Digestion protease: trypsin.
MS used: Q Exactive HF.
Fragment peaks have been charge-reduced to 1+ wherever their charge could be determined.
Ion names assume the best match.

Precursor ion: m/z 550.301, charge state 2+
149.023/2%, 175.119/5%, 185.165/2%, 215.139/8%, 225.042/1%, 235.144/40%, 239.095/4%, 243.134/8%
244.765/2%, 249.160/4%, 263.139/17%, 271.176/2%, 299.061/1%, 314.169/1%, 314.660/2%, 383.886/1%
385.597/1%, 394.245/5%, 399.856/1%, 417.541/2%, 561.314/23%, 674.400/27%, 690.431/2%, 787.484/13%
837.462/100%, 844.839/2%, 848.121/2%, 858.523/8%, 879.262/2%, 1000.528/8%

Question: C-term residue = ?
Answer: R (arginine).

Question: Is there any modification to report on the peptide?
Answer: The answer is no.

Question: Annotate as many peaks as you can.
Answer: y1 = 175.119, y4 = 561.314, y5 = 674.400, y6 = 837.462, y7 = 1000.528, b2 = 263.139, y2-NH3 = 271.176, a2 = 235.144

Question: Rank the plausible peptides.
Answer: VYYLSWLR (99%)

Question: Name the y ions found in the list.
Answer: y1, y4, y5, y6 and y7.

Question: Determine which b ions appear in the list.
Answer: b2.

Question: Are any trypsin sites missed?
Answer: There are none.